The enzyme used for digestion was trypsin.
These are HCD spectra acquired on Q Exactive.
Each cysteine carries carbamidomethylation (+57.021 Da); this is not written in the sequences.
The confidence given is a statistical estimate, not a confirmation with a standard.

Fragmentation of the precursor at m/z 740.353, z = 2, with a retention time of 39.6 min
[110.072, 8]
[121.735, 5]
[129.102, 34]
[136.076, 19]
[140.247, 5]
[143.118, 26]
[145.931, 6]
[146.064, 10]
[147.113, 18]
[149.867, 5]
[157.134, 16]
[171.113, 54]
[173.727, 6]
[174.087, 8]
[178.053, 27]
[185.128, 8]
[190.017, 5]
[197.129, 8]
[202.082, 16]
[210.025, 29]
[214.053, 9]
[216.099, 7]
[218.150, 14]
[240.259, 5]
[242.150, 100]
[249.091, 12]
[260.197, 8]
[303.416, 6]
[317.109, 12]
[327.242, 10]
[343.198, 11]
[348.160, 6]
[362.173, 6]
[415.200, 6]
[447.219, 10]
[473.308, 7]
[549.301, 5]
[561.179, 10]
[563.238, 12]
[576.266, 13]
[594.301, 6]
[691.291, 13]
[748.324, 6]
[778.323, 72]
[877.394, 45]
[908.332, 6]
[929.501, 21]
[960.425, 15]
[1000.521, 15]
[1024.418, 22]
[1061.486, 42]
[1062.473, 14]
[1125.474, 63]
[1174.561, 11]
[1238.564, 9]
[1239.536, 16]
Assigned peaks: 147.11 y1 +K | 218.15 y2 +A | 447.22 y4 +ND | 576.27 y5 +E | 691.29 y6 +D | 778.32 y7 +S | 877.39 y8 +V | 1024.42 y9 +M[+15.9949] | 1125.47 y10 +T | 563.24 y10^2+ | 1238.56 y11 +I | 171.11 b2 +GL | 242.15 b3 +A | 129.10 y1-H2O | 960.43 y9-CH4SO | 1174.56 y11-CH4SO | 143.12 a2 | 157.13 LA-CO internal | 185.13 LA internal | 249.09 TM[+15.9949] internal | 348.16 TM[+15.9949]V internal | 362.17 ITM[+15.9949] internal
Interpretation: GLAITM[+15.9949]VSDENDAK (confidence 99%)
Modifications: oxidation on M6
Formula: C60H102N16O25S
Theoretical neutral mass: 1478.6923 Da
Intensity explained: 60%
Bond coverage: 11 of 13
Observed mass: 1478.691 Da
Order not shown by the fragments: G1-L2, N11-D12